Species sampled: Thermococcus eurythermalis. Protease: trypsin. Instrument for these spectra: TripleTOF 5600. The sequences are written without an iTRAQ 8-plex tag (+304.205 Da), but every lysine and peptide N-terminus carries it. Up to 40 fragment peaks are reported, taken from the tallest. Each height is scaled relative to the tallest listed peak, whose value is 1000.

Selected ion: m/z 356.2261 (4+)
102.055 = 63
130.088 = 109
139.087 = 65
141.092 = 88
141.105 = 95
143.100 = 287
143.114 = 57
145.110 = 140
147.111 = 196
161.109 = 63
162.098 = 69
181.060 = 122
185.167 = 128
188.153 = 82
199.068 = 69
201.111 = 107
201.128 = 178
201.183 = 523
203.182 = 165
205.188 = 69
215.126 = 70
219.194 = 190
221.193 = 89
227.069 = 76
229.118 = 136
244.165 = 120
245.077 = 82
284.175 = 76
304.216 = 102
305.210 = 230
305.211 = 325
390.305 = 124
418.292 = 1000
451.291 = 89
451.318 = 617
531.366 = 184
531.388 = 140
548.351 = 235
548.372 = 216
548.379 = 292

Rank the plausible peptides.
IIVEDPK [secure]

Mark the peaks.
418.292 = b1, 451.318 = y1, 305.211 = intact tag, 548.372 = y2, 531.388 = b2, 390.305 = a1, 102.055 = immonium E

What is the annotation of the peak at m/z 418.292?
The peak at m/z 418.292 is b1: the first residue (I), charge 1+.

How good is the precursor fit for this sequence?
m/z calculated: 356.2260. Resulting error: +0.1 ppm.